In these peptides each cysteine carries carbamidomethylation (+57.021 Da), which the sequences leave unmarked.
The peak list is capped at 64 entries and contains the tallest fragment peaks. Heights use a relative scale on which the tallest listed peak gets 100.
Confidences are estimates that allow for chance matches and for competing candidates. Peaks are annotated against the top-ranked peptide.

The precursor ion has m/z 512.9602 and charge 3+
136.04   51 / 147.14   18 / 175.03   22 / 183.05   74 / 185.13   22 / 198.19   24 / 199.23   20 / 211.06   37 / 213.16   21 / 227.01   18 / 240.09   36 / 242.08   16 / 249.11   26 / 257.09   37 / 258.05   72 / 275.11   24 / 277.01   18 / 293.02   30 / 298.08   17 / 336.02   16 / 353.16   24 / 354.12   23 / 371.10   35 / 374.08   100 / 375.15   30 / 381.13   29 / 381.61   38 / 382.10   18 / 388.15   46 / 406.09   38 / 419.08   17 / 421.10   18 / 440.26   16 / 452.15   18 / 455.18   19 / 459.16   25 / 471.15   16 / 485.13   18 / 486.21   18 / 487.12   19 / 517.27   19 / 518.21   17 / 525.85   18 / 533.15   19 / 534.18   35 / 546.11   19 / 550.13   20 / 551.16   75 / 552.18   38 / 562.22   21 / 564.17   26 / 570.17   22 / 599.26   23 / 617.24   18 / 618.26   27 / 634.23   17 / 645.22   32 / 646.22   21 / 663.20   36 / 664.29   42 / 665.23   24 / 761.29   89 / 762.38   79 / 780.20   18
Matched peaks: 136.04 -> immonium Y, 147.14 -> y_1, 211.06 -> b_3^2, 257.09 -> y_2-H2O, 258.05 -> b_2, 275.11 -> y_2, 381.61 -> y_6^2, 388.15 -> y_3, 421.10 -> b_3, 533.15 -> b_4-NH3 or y_4-H2O, 550.13 -> b_4, 551.16 -> y_4, 645.22 -> b_5-H2O, 663.20 -> b_5, 664.29 -> y_5, 761.29 -> y_6
Hits:
1) EKYELIPIYIQK [near certain]
Modified residues: none; Chemical formula: C74H117N15O20; Theoretical neutral mass: 1535.8599 Da; Error: -0.8 ppm; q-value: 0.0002; Protein: D-alanine--D-alanine ligase (ddl, Q10X06); Organism: Trichodesmium erythraeum; Measured neutral mass: 1535.859 Da; Stretches of unproven order: E1-K2

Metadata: This sample is of Trichodesmium erythraeum IMS101 origin. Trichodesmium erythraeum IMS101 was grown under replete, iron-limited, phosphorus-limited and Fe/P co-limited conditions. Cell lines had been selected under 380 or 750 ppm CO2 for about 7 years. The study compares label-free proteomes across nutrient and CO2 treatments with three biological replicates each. The sample: strain: IMS101. Protein digestion was performed with trypsin. The spectra were recorded on Orbitrap Fusion. MS2 resolution: low (0.5 m/z tolerance).